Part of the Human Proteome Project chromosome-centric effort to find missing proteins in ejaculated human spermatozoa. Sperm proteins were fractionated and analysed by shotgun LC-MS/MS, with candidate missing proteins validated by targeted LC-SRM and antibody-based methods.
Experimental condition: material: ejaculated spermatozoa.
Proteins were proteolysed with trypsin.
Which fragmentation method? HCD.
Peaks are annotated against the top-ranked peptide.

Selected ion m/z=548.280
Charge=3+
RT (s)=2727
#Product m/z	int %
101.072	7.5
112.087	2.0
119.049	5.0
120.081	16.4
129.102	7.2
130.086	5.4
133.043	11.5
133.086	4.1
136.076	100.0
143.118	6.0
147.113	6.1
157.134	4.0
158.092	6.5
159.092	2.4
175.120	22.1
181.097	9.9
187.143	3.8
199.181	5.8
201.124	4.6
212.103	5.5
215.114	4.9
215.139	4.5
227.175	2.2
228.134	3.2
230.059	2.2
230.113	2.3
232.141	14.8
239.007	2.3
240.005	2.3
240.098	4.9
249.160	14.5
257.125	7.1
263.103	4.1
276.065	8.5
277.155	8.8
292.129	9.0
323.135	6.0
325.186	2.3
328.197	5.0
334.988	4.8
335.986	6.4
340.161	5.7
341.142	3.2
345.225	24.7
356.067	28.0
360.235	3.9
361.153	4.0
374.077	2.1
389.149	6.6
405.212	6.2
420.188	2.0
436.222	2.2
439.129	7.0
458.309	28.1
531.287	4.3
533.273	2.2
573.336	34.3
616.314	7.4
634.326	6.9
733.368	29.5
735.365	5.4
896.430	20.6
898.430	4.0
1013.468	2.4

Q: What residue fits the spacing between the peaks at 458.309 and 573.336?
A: It works out to 115.027, which fits aspartate (D) (residue mass 115.027).

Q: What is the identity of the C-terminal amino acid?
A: Residue: arginine (R).

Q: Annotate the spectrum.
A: {"175.120": "y1", "232.141": "y2", "345.225": "y3", "458.309": "y4", "573.336": "y5", "733.368": "y6", "896.430": "y7", "277.155": "b2", "405.212": "b3", "533.273": "b4", "634.326": "b5", "158.092": "y1-NH3", "215.114": "y2-NH3", "328.197": "y3-NH3", "616.314": "b5-H2O", "249.160": "a2", "187.143": "internal TI-CO", "199.181": "internal IL-CO", "212.103": "internal QT-H2O", "215.139": "internal TI", "227.175": "internal IL", "230.113": "internal QT", "257.125": "internal QQ", "276.065": "internal C(+57.02)D", "292.129": "internal YQ", "389.149": "internal C(+57.02)DI", "420.188": "internal YQQ", "439.129": "internal YC(+57.02)D", "101.072": "immonium Q", "112.087": "immonium R-NH3", "133.043": "immonium C(cam)", "136.076": "immonium Y"}

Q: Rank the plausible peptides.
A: {"LYQQTIYC(+57.02)DILGR": "secure"}